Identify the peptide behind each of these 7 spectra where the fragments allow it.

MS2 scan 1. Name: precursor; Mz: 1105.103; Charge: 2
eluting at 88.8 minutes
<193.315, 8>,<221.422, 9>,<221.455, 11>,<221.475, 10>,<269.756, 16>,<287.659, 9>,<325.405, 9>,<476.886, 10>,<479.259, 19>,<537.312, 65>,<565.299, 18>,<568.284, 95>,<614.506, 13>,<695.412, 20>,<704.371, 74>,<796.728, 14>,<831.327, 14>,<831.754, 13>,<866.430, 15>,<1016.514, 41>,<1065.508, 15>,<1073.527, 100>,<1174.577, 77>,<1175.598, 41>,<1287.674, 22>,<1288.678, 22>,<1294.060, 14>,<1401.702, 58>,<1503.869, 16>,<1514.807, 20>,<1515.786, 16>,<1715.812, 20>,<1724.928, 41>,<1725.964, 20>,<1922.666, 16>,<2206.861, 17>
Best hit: ILSGNPLLNLTGPSQPQANFK
Estimated confidence: 0.90
Lower-ranked matches: -
Theoretical neutral mass: 2208.1903 Da; Intensity explained: 51%; Species: Homo sapiens; Order not shown by the fragments: I1-N5, P6-L7, P13-Q15, P16-Q17, A18-K21
Peak identities:
- 479.259: y4+
- 565.299: b6-NH3+
- 695.412: b7+
- 704.371: y6+
- 1016.514: y9+
- 1073.527: y10+
- 1174.577: y11+
- 1287.674: y12+
- 1288.678: y12+ iso1
- 1401.702: y13+
- 1514.807: y14+
- 1724.928: y16+

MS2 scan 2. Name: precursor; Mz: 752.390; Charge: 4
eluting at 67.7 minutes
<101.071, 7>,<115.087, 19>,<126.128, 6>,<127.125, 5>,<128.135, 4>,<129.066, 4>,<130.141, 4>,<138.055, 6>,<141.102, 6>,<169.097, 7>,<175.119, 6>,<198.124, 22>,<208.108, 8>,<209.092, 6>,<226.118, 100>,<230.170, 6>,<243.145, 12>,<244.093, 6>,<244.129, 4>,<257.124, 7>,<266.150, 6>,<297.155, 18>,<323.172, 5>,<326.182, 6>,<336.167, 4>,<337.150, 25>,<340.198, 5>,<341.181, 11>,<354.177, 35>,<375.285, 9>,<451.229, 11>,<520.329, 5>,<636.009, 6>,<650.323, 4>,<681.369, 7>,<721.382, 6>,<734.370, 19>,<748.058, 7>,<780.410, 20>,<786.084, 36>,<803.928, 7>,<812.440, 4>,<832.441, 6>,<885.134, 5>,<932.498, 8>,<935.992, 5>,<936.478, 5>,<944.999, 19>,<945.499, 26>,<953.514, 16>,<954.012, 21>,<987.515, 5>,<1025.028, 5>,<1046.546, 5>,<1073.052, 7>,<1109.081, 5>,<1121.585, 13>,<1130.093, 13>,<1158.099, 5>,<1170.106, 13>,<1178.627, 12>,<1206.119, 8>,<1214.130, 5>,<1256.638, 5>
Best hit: PQQPQAPPAGQPQGPPRPPQGGRPSRPPQ with an M+1 precursor
Estimated confidence: 0.75
Lower-ranked matches: PQQPQ[Deamidated]APPAGQPQGPPRPPQGGRPSRPPQ (confidence 0.10); PQQPQAPPAGQ[Deamidated]PQGPPRPPQGGRPSRPPQ (confidence 0.05)
Peak identities under the best match:
- 101.071: imm. Q
- 129.066: y1-H2O+
- 141.102: int. AP-CO
- 169.097: int. AP
- 198.124: a2+
- 208.108: b2-H2O+
- 209.092: b2-NH3+
- 226.118: b2+
- 244.129: y2+
- 257.124: int. QQ
- 266.150: int. APP
- 297.155: int. PQA
- 323.172: y3-H2O+
- 326.182: a3+
- 336.167: b3-H2O+
- 337.150: b3-NH3+
- 341.181: y3+
- 354.177: b3+
- 451.229: b4+
- 636.009: y18+++
- 650.323: b6+
- 681.369: y6+
- 721.382: y21+++
- 786.084: y23+++
- 803.928: y15-NH3++
- 812.440: y15++
- 832.441: y16-NH3++
- 944.999: y18-NH3++
- 945.499: y18-NH3++ iso1
- 953.514: y18++
- 954.012: y18++ iso1
- 1073.052: y21-NH3++
- 1121.585: y22-NH3++
- 1130.093: y22++
- 1170.106: y23-NH3++
- 1178.627: y23++
- 1214.130: y24++
- 1256.638: y12-NH3+

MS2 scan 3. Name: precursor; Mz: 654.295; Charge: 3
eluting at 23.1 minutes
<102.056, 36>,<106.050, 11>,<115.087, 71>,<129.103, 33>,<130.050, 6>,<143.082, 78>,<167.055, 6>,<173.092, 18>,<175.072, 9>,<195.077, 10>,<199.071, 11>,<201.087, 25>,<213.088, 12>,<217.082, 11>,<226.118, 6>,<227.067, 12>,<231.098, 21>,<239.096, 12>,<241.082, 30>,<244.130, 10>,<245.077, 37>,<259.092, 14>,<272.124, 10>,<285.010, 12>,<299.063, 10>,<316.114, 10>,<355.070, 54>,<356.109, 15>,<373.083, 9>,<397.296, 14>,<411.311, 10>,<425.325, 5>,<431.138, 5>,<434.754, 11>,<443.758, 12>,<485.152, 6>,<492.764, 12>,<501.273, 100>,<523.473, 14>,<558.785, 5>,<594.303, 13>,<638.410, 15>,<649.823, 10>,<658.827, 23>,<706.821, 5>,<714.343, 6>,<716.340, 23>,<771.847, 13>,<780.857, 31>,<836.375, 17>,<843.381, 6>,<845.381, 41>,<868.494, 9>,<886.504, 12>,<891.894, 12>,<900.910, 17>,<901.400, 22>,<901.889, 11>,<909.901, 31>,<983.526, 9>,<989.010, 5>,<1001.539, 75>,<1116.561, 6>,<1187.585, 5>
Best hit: AAEEEDEADPKRQKTEN[Deamidated]
Estimated confidence: 0.85
Lower-ranked matches: -
Theoretical neutral mass: 1959.8658 Da; Intensity explained: 70%; Species: Homo sapiens; Order not shown by the fragments: P10-N17
Peak identities:
- 102.056: imm. E
- 115.087: a2+
- 143.082: b2+
- 173.092: int. AE-CO
- 201.087: int. AE
- 213.088: int. DP
- 231.098: int. TE
- 241.082: int. EE-H2O
- 244.130: a3+
- 245.077: y2-H2O+
- 259.092: int. EE
- 272.124: b3+
- 316.114: int. DEA
- 431.138: int. DEAD
- 492.764: y8-NH3++
- 501.273: y8++
- 558.785: y9++
- 594.303: y10++
- 638.410: int. PKRQK
- 649.823: y11-H2O++
- 658.827: y11++
- 716.340: y12++
- 771.847: y13-H2O++
- 780.857: y13++
- 836.375: y14-H2O++
- 845.381: y14++
- 900.910: y15-H2O++
- 901.400: y15-NH3++
- 909.901: y15++
- 983.526: y8-H2O+
- 1001.539: y8+
- 1116.561: y9+
- 1187.585: y10+

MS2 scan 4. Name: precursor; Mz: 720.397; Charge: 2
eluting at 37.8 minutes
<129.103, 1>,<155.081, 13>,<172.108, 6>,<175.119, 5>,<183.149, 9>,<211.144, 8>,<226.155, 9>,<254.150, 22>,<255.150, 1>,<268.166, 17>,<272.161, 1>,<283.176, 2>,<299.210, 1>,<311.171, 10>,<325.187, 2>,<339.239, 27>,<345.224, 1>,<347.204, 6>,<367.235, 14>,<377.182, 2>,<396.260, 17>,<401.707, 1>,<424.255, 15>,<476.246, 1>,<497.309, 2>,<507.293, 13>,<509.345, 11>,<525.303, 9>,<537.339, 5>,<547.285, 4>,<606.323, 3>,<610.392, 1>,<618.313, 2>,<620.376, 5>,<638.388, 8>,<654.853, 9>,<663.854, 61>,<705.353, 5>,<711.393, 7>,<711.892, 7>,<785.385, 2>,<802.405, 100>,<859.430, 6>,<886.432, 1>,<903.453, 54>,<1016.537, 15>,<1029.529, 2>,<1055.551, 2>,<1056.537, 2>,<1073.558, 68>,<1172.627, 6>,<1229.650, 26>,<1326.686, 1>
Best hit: LPGVGLTPSAAQ[Deamidated]TAR
Estimated confidence: 0.99
Lower-ranked matches: -
Theoretical neutral mass: 1438.7780 Da; Intensity explained: 92%; Species: Homo sapiens; Order not shown by the fragments: S9-A10, T13-A14
Peak identities:
- 155.081: int. PG
- 175.119: y1+
- 183.149: a2+
- 211.144: b2+
- 254.150: int. PGV
- 268.166: b3+
- 272.161: int. GLT
- 311.171: int. PGVG
- 339.239: a4+
- 347.204: y3+
- 367.235: b4+
- 396.260: a5+
- 401.707: y8++
- 424.255: b5+
- 476.246: y4+
- 509.345: a6+
- 525.303: int. PGVGLT
- 537.339: b6+
- 547.285: y5+
- 606.323: y13-H2O++
- 610.392: a7+
- 620.376: b7-H2O+
- 638.388: b7+
- 654.853: y14-H2O++
- 663.854: y14++
- 705.353: y7+
- 711.393: precursor-H2O++
- 711.892: precursor-H2O++ iso1
- 785.385: y8-NH3+
- 802.405: y8+
- 886.432: y9-NH3+
- 903.453: y9+
- 1016.537: y10+
- 1055.551: y11-H2O+
- 1056.537: y11-NH3+
- 1073.558: y11+
- 1172.627: y12+
- 1229.650: y13+

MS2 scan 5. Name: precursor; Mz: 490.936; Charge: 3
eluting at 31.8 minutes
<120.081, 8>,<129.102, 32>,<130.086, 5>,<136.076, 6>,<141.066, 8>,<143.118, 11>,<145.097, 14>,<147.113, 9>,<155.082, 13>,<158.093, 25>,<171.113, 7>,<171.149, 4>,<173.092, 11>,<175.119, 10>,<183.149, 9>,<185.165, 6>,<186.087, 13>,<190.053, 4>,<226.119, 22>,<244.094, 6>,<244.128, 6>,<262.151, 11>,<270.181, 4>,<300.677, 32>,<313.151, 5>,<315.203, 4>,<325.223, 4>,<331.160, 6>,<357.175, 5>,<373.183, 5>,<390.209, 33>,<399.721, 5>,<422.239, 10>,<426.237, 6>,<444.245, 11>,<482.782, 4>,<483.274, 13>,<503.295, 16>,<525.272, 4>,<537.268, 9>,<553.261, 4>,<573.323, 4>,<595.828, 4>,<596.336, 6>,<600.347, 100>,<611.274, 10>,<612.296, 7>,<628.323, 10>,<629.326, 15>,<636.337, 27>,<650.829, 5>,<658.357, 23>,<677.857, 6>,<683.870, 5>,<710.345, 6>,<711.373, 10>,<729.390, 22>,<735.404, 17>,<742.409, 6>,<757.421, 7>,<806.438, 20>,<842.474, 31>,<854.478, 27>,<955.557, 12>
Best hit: NASDKIIEPIQSR
Estimated confidence: 0.99
Lower-ranked matches: -
Theoretical neutral mass: 1469.7838 Da; Intensity explained: 48%; Species: Homo sapiens; Order not shown by the fragments: N1-A2, S3-K5
Peak identities:
- 158.093: a2+
- 175.119: y1+
- 186.087: b2+
- 244.128: int. DK
- 262.151: y2+
- 300.677: y5++
- 313.151: int. SDK-H2O
- 331.160: int. SDK
- 373.183: y3-NH3+
- 390.209: y3+
- 426.237: int. PIQS
- 444.245: int. SDKI
- 503.295: y4+
- 600.347: y5+
- 612.296: b6-NH3+
- 629.326: b6+
- 711.373: y6-H2O+
- 729.390: y6+
- 742.409: b7+
- 842.474: y7+
- 955.557: y8+

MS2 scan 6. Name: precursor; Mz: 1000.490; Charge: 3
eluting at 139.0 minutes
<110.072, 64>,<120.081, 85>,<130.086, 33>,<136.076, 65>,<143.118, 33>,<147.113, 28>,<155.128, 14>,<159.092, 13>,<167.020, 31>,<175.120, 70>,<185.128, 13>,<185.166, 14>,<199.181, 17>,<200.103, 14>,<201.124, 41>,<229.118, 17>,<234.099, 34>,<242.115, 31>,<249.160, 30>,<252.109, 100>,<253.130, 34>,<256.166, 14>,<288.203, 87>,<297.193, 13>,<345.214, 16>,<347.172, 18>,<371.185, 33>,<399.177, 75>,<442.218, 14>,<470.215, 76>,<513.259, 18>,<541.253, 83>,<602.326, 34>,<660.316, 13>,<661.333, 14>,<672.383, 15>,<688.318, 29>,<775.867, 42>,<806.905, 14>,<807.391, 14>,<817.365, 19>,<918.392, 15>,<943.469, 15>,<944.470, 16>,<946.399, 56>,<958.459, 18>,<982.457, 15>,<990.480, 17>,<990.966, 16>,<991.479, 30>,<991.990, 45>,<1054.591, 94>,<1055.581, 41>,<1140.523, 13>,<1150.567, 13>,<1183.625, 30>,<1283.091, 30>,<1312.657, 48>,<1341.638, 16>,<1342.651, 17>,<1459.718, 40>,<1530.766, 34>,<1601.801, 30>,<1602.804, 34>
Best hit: ISYSYMVRGGHFAAFEEPELLAQDIR
Estimated confidence: 0.90
Lower-ranked matches: -
Theoretical neutral mass: 2998.4647 Da; Intensity explained: 49%; Species: Homo sapiens; Order not shown by the fragments: I1-S2, Y3-G10, H11-F12, P18-L21, A22-D24
Peak identities:
- 110.072: imm. H
- 120.081: imm. F
- 136.076: imm. Y
- 175.120: y1+
- 201.124: b2+
- 252.109: int. GGH
- 288.203: y2+
- 399.177: int. GGHF
- 602.326: y5+
- 943.469: y16++
- 982.457: b8-H2O+
- 991.479: y18-H2O++
- 991.990: y18-NH3++
- 1054.591: y9+
- 1183.625: y10+
- 1312.657: y11+
- 1459.718: y12+
- 1530.766: y13+
- 1601.801: y14+
- 1602.804: y14+ iso1

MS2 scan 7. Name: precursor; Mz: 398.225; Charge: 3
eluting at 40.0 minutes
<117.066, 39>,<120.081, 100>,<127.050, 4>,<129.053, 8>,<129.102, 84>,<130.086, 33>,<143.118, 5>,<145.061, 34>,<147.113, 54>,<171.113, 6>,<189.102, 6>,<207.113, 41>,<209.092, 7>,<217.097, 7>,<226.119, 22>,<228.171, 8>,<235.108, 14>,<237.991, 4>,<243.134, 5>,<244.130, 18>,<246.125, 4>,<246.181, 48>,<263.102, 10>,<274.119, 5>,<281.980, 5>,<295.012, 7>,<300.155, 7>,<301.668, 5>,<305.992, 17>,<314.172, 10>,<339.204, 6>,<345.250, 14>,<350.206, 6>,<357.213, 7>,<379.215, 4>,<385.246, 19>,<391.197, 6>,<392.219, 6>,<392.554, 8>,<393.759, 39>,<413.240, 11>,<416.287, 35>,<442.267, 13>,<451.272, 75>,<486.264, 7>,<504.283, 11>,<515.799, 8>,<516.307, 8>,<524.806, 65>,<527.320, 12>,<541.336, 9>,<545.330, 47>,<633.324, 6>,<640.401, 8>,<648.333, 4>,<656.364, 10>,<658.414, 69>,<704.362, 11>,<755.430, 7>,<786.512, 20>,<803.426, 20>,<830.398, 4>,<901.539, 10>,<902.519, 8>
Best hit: GSFDKLEAVVK
Estimated confidence: 0.99
Lower-ranked matches: -
Theoretical neutral mass: 1191.6499 Da; Intensity explained: 85%; Species: Homo sapiens; Order not shown by the fragments: none
Peak identities:
- 117.066: a2+
- 120.081: imm. F
- 127.050: b2-H2O+
- 129.102: y1-H2O+
- 130.086: y1-NH3+
- 143.118: int. AV-CO
- 145.061: b2+
- 147.113: y1+
- 171.113: int. AV
- 207.113: int. SF-CO
- 217.097: int. SF-H2O
- 228.171: y2-H2O+
- 235.108: int. SF
- 243.134: int. LE
- 244.130: int. DK
- 246.181: y2+
- 263.102: int. FD
- 274.119: b3-H2O+
- 300.155: int. EAV
- 314.172: int. LEA
- 345.250: y3+
- 350.206: y9+++
- 357.213: int. DKL
- 379.215: y10+++
- 385.246: y7-NH3++
- 391.197: int. FDK
- 392.219: precursor-H2O+++
- 392.554: precursor-H2O+++ iso1
- 393.759: y7++
- 413.240: int. LEAV
- 416.287: y4+
- 442.267: y8-H2O++
- 451.272: y8++
- 504.283: int. FDKL
- 515.799: y9-H2O++
- 524.806: y9++
- 527.320: y5-H2O+
- 545.330: y5+
- 640.401: y6-H2O+
- 648.333: b6+
- 658.414: y6+
- 786.512: y7+
- 830.398: b8-H2O+
- 901.539: y8+

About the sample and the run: Organism(s): Homo sapiens. Dissociation method: HCD.